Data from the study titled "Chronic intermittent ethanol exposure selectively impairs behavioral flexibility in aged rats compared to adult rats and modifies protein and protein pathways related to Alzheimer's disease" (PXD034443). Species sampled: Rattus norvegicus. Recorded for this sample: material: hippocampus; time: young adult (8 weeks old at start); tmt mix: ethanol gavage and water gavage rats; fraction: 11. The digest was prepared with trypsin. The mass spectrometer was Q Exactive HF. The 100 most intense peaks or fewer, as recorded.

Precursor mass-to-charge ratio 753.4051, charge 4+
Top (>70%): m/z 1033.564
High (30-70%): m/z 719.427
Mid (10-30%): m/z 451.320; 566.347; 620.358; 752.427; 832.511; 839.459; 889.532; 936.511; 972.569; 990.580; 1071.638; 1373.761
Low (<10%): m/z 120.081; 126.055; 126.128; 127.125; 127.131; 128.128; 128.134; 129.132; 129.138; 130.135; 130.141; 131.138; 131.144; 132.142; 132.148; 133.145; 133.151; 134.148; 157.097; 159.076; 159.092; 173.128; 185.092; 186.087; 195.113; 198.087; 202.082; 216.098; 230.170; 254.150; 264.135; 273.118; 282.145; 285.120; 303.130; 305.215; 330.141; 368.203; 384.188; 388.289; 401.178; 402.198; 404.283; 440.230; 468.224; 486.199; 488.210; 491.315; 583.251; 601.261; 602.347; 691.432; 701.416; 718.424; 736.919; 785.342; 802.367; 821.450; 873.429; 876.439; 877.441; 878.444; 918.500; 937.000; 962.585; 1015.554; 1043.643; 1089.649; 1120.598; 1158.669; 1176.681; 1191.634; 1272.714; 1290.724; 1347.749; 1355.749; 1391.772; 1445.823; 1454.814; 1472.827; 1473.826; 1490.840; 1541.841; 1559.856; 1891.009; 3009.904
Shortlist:
1. [TMTpro]-VSEVIGTVSNTVSQNASPPSWDK[TMTpro] (prob. 99%)
Elemental formula: C119[13C]14H214N30[15N]4O44; Theoretical neutral mass: 3009.5904 Da; Intensity explained: 89%; Bond coverage: 19 of 22; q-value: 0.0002; Source protein: Rho GTPase activating protein 32 (Arhgap32, A0ABK0LN08); Residues: 944-966; Neutral mass: 3009.591 Da; Residues whose order the peaks leave open: S13-N15, S20-W21
Fragment ions: 1033.564 (y6) | 719.427 (b4) | 936.511 (y5) | 832.511 (b5) | 972.569 (b7-H2O) | 620.358 (b3) | 566.347 (y2) | 1071.638 (b8-H2O) | 451.320 (y1) | 990.580 (b7) | 889.532 (b6) | 1373.761 (b11-H2O) | 839.459 (y4) | 1391.772 (b11) | 1089.649 (b8) | 128.128 (reporter) | 129.138 (reporter) | 1120.598 (y7) | 130.141 (reporter) | 126.128 (reporter) | 130.135 (reporter) | 127.125 (reporter) | 133.145 (reporter) | 127.131 (reporter) | 131.138 (reporter) | 1176.681 (b9) | 132.142 (reporter) | 128.134 (reporter) | 131.144 (reporter) | 129.132 (reporter) | 132.148 (reporter) | 133.151 (reporter) | 134.148 (reporter) | 404.283 (b1) | 216.098 (int. NT) | 1015.554 (y6-H2O) | 159.092 (imm W) | 583.251 (int. PPSWD) | 401.178 (int. SQNA) | 157.097 (int. SP-CO) | 285.120 (int. SNT-H2O) | 691.432 (a4) | 282.145 (int. SPP) | 185.092 (int. SP) | 1158.669 (b9-H2O) | 303.130 (int. SNT) | 1891.009 (b16) | 305.215 (intact tag) | 330.141 (int. SQN) | 273.118 (int. NAS) | 962.585 (a7) | 918.500 (y5-H2O) | 821.450 (y4-H2O) | 1290.724 (b10) | 1559.856 (b13-H2O) | 491.315 (b2) | 1472.827 (b12-H2O) | 368.203 (y3-NH3++) | 1473.826 (b12-H2O isotope) | 195.113 (int. PP) | 186.087 (int. NA) | 1272.714 (b10-H2O) | 1490.840 (b12) | 701.416 (b4-H2O) | 198.087 (int. NT-H2O) | 402.198 (int. TVSN) | 264.135 (int. SPP-H2O) | 468.224 (int. PPSW) | 602.347 (b3-H2O) | 1191.634 (y8) | 202.082 (int. SN) | 486.199 (int. PSWD) | 159.076 (int. GT)